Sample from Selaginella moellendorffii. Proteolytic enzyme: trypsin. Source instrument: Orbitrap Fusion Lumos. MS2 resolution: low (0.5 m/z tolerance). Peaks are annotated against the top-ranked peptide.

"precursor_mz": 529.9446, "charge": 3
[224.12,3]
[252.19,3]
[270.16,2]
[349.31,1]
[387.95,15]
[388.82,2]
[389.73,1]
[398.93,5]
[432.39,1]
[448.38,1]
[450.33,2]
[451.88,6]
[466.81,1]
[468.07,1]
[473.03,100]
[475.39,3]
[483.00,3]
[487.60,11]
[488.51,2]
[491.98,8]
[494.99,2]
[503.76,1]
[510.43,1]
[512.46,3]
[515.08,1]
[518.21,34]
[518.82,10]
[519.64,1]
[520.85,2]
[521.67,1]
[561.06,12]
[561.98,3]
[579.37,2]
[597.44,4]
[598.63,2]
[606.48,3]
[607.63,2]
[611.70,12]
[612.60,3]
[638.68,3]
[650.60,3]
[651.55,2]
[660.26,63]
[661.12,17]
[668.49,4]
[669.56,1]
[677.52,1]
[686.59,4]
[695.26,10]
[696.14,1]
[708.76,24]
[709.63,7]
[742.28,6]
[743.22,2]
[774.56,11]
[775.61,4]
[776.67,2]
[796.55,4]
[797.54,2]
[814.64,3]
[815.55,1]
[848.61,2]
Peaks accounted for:
mz,ion
473.03,y13+++
660.26,y12++
708.76,y13++
387.95,y7++
561.06,y10++
611.70,y11++
774.56,y7
487.60,y9++
491.98,b10++ or y14+++
451.88,y8++
775.61,y7 isotope
252.19,b3-H2O
606.48,y5
475.39,y4
Suggested sequence: DGPPTFAKPAMTINK (0.99)
Chemical formula: C71H114N18O21S
Monoisotopic mass: 1586.8127 Da
Bonds covered: 9 of 14
Observed mass: 1586.812 Da
Order not shown by the fragments: D1-G2, P9-A10, T12-K15